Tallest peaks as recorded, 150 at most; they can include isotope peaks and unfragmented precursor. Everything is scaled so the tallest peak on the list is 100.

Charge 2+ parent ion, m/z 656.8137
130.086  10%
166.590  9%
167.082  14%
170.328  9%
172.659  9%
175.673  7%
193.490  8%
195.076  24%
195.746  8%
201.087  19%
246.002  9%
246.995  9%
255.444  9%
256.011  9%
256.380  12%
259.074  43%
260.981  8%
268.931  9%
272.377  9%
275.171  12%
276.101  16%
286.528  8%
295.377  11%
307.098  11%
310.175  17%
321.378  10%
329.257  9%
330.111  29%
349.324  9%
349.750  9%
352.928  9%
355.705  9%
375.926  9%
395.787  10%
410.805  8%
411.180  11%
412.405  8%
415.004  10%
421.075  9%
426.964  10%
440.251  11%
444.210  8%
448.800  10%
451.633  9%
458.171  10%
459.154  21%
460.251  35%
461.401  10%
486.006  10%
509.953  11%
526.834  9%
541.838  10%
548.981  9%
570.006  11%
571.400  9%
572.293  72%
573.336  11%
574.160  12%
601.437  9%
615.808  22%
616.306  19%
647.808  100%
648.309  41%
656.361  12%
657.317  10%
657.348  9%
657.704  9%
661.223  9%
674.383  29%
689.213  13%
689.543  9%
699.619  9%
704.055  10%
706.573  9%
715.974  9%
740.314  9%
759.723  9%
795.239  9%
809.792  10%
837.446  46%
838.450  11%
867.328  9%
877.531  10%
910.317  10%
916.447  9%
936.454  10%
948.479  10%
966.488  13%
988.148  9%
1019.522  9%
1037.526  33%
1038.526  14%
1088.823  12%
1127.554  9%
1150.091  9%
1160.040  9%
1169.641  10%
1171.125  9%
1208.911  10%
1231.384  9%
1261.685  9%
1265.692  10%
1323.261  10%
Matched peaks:
- 275.171: y2 +QK
- 460.251: y4 +NA
- 573.336: y5 +I
- 674.383: y6 +T
- 837.446: y7 +Y
- 966.488: y8 +E
- 1037.526: y9 +A
- 276.101: b2 +QM(ox)
- 130.086: y1-NH3
- 948.479: y8-H2O
- 1019.522: y9-H2O
- 259.074: b2-NH3
- 330.111: b3-NH3
- 458.171: b4-H2O
- 459.154: b4-NH3
- 647.808: prec-H2O^2
- 648.309: prec-H2O^2 iso1
- 838.450: y7 iso1
- 1038.526: y9 iso1
Sequence: QM(ox)AEYTINAQK (secure, 99%)
Molecular formula: C55H89N15O20S
Calculated mass: 1311.6129 Da
Precursor error: -0.0 ppm
Share of listed intensity explained: 35%
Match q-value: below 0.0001
Protein's organism: Chlamydomonas reinhardtii

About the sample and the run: The sample was sourced from Chlamydomonas reinhardtii. Sample details: material: soluble secretome of mating gametes; extract: SDS-PAGE gel slice, tryptic digest. Protease used: trypsin. Acquired on Orbitrap Fusion.